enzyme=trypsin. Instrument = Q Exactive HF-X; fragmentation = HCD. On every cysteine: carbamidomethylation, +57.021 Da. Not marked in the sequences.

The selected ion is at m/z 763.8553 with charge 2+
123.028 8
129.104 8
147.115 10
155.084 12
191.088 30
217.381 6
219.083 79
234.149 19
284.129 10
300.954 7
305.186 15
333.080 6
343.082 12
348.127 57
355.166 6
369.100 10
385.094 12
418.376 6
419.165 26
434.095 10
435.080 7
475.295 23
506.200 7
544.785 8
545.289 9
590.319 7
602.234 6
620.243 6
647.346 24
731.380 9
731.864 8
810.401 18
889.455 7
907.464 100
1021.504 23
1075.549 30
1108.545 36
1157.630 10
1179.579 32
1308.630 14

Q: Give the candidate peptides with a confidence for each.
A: M(ox)AEASNPYGDGLASK (high)

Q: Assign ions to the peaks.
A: 907.46 -> y9, 219.08 -> b2, 348.13 -> b3, 1108.55 -> y11, 1179.58 -> y12, 191.09 -> a2, 419.17 -> b4, 647.35 -> y7, 475.30 -> y5, 1021.50 -> y10, 234.15 -> y2, 810.40 -> y8, 305.19 -> y3, 1308.63 -> y13, 155.08 -> b2-CH4SO, 147.12 -> y1, 284.13 -> b3-CH4SO, 129.10 -> y1-H2O, 506.20 -> b5, 590.32 -> y6, 889.46 -> y9-H2O, 355.17 -> b4-CH4SO, 602.23 -> b6-H2O, 620.24 -> b6

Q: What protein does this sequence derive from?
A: UDP-N-acetylglucosamine 2-epimerase (non-hydrolyzing) (wecB, A0AAW9K2E1, Carnobacterium maltaromaticum), residues 345 to 359.

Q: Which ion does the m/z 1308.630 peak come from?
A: Ion y13 is the peak at m/z 1308.630: the last 13 residues (EASNPYGDGLASK), charge 1+.

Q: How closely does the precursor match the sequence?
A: m/z (calc) = 763.8432; error = +15.8 ppm.

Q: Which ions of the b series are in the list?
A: b2, b3, b4, b5 and b6.